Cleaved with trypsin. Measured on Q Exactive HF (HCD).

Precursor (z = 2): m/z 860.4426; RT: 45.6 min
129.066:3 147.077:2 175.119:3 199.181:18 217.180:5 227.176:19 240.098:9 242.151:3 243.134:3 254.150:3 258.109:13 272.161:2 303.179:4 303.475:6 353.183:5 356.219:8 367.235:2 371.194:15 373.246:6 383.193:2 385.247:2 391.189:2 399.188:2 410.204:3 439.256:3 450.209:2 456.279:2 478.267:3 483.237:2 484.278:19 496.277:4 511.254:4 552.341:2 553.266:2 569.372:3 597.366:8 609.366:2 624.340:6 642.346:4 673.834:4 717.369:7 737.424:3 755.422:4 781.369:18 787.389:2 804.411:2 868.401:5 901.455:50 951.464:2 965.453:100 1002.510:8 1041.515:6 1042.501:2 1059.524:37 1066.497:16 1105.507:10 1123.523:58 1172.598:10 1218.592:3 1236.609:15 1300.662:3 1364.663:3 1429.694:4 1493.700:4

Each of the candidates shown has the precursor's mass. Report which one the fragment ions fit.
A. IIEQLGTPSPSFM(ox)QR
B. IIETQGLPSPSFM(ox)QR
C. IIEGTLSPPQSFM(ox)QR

A, which is IIEQLGTPSPSFM(ox)QR. The b and y ion matches total 17 for A, 13 for B and 7 for C.

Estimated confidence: 0.99
Peak identities: y(1) at 175.119, a(2) at 199.181, b(2) at 227.176, internal EQ-H2O at 240.098, internal QL at 242.151, internal IE at 243.134, internal LGT-H2O at 254.150, internal EQ at 258.109, internal LGT at 272.161, y(2) at 303.179, internal IEQ-H2O at 353.183, b(3) at 356.219, internal IEQ at 371.194, internal TPSP at 383.193, y(3) at 450.209, y(8)++ at 483.237, b(4) at 484.278, y(10)-H2O++ at 553.266, b(5) at 597.366, y(12)-H2O++ at 673.834, y(6)-CH4SO at 717.369, b(7)-H2O at 737.424, b(7) at 755.422, y(6) at 781.369, y(7) at 868.401, y(8)-CH4SO at 901.455, y(8) at 965.453, y(9)-CH4SO at 1002.510, y(10)-CH4SO at 1059.524, y(9) at 1066.497, y(10)-H2O at 1105.507, y(10) at 1123.523, y(11)-H2O at 1218.592, y(11) at 1236.609, y(12)-CH4SO at 1300.662, y(12) at 1364.663, y(13) at 1493.700